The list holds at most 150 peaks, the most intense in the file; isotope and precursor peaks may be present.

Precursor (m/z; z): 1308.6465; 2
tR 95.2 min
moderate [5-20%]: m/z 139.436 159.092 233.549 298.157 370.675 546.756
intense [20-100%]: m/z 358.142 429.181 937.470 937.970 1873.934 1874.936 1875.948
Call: C(pyrocam)TLAWKPPLQDGGSDITNYIVER (about even, 40%)
Peak annotations:
1874.936  y17+ 13C
1873.934  y17+
429.181  b4+
937.470  b8+
358.142  b3+
1875.948  y17+ 13C2
159.092  imm(W)

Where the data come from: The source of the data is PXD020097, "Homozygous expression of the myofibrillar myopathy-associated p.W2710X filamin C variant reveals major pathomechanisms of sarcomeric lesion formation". Organism: Mus musculus. Sample conditions: material: soleus muscle fiber sarcoplasm, laser-microdissected; extract: tryptic digest. Protease: trypsin. The mass spectrometer used for acquisition was Q Exactive.